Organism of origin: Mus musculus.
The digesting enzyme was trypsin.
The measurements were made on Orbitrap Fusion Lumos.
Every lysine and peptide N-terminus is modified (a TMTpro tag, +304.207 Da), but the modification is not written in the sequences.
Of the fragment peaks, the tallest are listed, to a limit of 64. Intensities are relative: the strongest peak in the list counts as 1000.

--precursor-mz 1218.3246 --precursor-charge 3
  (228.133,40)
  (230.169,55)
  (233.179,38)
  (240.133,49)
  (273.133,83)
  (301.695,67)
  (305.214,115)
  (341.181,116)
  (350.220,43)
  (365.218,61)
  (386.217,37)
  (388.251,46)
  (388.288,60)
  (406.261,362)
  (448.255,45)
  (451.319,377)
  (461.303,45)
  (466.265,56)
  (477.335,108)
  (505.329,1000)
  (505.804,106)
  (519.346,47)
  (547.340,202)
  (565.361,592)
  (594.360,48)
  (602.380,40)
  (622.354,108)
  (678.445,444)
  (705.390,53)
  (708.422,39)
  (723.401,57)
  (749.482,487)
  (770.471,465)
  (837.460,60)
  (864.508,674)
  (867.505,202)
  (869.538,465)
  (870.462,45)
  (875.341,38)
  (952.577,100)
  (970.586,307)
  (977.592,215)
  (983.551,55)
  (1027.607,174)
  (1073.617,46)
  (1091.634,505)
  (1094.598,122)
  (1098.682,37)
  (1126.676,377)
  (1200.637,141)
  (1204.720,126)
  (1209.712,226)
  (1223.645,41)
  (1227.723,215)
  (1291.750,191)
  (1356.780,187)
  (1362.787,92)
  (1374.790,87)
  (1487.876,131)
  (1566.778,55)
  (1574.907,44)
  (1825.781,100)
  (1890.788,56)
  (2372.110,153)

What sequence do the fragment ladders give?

From precursor m/z 1218.3246 and charge 3+, the neutral mass comes to 3651.952 Da.

Reading the y ions from the C-terminus, with water plus a proton (19.018) as the start:
y1 451.319: +432.301 = K(+304.21)
y2 565.361: +114.042 = N
y3 678.445: +113.084 = L/I
y4 749.482: +71.037 = A
y5 864.508: +115.026 = perhaps D
y6 977.592: +113.084 = L/I
y7 1091.634: +114.042 = N
y8 1204.720: +113.086 = L/I
y9 1291.750: +87.030 = S
y10 1362.787: +71.037 = A
Beyond the last y ion, up to the whole peptide (MH+): 2290.17 = a gap that this step does not resolve

b ladder as read from the N-terminus, with a proton (1.007) as the base:
b1 406.261: +405.254 = T with the terminal +304.21
b2 505.329: +99.068 = V
b3 602.380: +97.051 = P
b5 770.471: +168.091 = a gap, perhaps A + P
b6 869.538: +99.067 = V
b7 970.586: +101.048 = T
b8 1027.607: +57.021 = G
b9 1126.676: +99.069 = V
b10 1227.723: +101.047 = T
b11 1374.790: +147.067 = F
b12 1487.876: +113.086 = L/I
b13 1574.907: +87.031 = S

Joining the ladders at b 1574.907 and y 1362.787: 716.27 = a gap that this step does not resolve

Putting the steps together: TVP{168.091}VTGVTFLS{716.27}ASLNL{115.026}ALNK. This is not a full sequence. Mass does not tell L from I, so L stands for either.

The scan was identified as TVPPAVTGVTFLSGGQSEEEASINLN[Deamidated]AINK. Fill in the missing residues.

PA accounts for the 168.091 gap (calc. 168.090).
GGQSEEE accounts for the 716.27 gap (calc. 716.261).
N[Deamidated] accounts for the 115.026 gap (calc. 115.027).
Its calculated mass is 3651.949 Da, and the precursor gives 3651.952.

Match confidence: 0.99
Fragment ions:
451.32: y1 +K
565.36: y2 +N
678.45: y3 +I
749.48: y4 +A
864.51: y5 +N[Deamidated]
977.59: y6 +L
1091.63: y7 +N
1204.72: y8 +I
1291.75: y9 +S
1362.79: y10 +A
406.26: b1 +T
505.33: b2 +V
602.38: b3 +P
770.47: b5 +PA
869.54: b6 +V
970.59: b7 +T
1027.61: b8 +G
1126.68: b9 +V
1227.72: b10 +T
1374.79: b11 +F
1487.88: b12 +L
1574.91: b13 +S
952.58: b7-H2O
1209.71: b10-H2O
1356.78: b11-H2O
477.34: a2
1098.68: a9
228.13: internal-IN
365.22: internal-VPPA
466.27: internal-PPAVT
305.21: cleaved tag